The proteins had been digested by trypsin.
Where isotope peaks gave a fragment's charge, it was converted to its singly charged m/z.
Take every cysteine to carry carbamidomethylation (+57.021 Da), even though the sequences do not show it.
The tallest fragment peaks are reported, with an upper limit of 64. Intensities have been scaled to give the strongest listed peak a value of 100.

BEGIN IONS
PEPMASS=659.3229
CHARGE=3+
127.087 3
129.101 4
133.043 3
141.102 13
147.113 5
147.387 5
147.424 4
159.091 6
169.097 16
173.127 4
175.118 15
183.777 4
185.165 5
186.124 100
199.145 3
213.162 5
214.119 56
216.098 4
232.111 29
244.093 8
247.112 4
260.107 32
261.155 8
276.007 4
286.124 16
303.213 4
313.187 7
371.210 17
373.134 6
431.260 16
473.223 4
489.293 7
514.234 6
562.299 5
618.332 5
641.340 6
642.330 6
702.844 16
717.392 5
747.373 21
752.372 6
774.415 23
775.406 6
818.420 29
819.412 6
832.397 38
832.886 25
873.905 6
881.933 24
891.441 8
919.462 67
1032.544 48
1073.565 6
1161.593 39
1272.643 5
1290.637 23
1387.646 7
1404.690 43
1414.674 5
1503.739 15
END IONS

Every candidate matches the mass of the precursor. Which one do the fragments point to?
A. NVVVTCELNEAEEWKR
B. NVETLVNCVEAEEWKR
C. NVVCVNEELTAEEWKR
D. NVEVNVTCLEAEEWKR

NVVCVNEELTAEEWKR, labeled C.

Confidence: 99%
Marked peaks: 133.043 is C(cam) immonium, 159.091 is W immonium, 175.118 is y1, 186.124 is a2, 199.145 is int. VV, 214.119 is b2, 216.098 is int. NE-CO, 232.111 is int. VC-CO, 244.093 is int. NE, 260.107 is int. VC, 303.213 is y2, 313.187 is b3, 373.134 is int. NEE, 473.223 is b4, 489.293 is y3, 618.332 is y4, 702.844 is y11++, 747.373 is y5, 752.372 is y12++, 818.420 is y6, 832.397 is y13++, 881.933 is y14++, 919.462 is y7, 1032.544 is y8, 1161.593 is y9, 1272.643 is y10-H2O, 1290.637 is y10, 1387.646 is y11-NH3, 1404.690 is y11, 1503.739 is y12